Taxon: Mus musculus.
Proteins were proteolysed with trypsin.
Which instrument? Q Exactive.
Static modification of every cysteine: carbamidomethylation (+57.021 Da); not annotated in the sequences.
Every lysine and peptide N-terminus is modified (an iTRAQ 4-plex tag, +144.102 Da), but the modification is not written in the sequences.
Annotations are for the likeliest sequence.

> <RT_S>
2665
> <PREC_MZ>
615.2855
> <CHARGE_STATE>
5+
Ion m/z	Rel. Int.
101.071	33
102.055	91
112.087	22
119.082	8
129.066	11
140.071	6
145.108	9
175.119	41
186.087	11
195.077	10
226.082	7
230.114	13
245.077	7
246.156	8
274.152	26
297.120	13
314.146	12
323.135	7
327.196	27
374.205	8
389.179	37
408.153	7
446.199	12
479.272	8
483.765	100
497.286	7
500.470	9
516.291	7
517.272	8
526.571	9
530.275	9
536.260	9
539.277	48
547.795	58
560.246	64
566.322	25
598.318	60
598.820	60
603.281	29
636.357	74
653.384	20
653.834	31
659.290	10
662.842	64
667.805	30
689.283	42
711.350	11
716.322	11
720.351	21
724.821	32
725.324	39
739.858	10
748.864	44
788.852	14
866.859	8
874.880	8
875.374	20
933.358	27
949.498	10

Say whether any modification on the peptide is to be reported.
None to report.

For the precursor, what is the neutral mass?
With 1.00728 as the proton mass, (m/z − 1.00728) × 5 = 3071.391 Da.

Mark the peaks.
  175.12 y1 +R
  653.38 y5
  327.20 y5++
  483.77 y8++ +GQQ
  547.80 y9++ +Q
  598.32 y10++ +T
  662.84 y11++ +E
  720.35 y12++ +D
  748.86 y13++ +G
  274.15 b1 +E
  389.18 b2 +D
  446.20 b3 +G
  560.25 b4 +N
  689.28 b5 +E
  933.36 b7 +ED
  603.28 b8++ +K
  667.81 b9++ +E
  724.82 b10++ +N
  788.85 b11++ +Q
  874.88 b13++ +GD
  636.36 y5-NH3
  949.50 y8-NH3
  539.28 y9-NH3++
  653.83 y11-H2O++
  711.35 y12-H2O++
  739.86 y13-H2O++
  659.29 b9-NH3++
  246.16 a1
  186.09 internal-QG
  230.11 internal-TQ
  245.08 internal-ED
  314.15 internal-QGQ
  479.27 internal-PPQR
  516.29 internal-KEN
  517.27 internal-EDK
  101.07 imm(Q)
  102.06 imm(E)
  112.09 imm(R-NH3)
  145.11 cleaved tag
  598.82 y10++ isotope
  725.32 b10++ isotope

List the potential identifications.
EDGNEEDKENQGDETQGQQPPQRR
Reliability: 99%